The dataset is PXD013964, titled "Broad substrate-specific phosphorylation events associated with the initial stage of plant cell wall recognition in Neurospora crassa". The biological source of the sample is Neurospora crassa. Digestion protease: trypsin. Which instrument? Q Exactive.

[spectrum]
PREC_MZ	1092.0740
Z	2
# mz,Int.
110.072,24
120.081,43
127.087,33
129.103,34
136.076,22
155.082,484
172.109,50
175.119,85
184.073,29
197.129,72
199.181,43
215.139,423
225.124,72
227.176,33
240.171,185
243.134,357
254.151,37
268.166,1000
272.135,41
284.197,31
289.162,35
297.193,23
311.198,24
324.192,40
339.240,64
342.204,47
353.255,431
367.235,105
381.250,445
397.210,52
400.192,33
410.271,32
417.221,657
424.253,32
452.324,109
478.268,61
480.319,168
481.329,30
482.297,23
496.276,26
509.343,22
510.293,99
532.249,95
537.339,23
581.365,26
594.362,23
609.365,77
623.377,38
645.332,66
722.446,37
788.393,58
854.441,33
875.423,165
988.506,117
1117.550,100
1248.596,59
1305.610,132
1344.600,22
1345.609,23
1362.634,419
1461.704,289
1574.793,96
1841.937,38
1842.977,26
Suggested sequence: EIVPGLIVGGMELSE[Methyl]IDGANR
Est. probability: 90%
Mods: methylation on E15
Molecular formula: C94H159N25O32S
Theoretical neutral mass: 2182.1304 Da
Precursor mass error: +1.4 ppm
Intensity explained: 81%
Bonds covered: 17 of 20
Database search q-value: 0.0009
Species: Neurospora crassa
Stretches of unproven order: E1-I2, P4-G5, G18-A19
Explained peaks: 268.166 (int. PGL); 417.221 (y4); 155.082 (int. PG); 381.250 (int. PGLI); 215.139 (a2); 1362.634 (y13); 243.134 (b2); 1461.704 (y14); 480.319 (int. PGLIV); 875.423 (y8); 1305.610 (y12); 988.506 (y9); 367.235 (int. IVPG); 1117.550 (y10); 1574.793 (y15); 532.249 (y5); 175.119 (y1); 609.365 (b6); 197.129 (int. VP); 225.124 (b2-H2O); 645.332 (y6); 478.268 (b5-H2O); 1248.596 (y11); 788.393 (y7); 342.204 (b3); 199.181 (int. LI-CO); 272.135 (y2-NH3); 324.192 (b3-H2O); 1841.937 (y18); 254.151 (int. VPG); 722.446 (b7); 289.162 (y2); 127.087 (int. PG-CO); 227.176 (int. LI); 400.192 (y4-NH3); 284.197 (int. GLI); 581.365 (a6); 496.276 (b5); 1345.609 (y13-NH3); 537.339 (int. PGLIVG)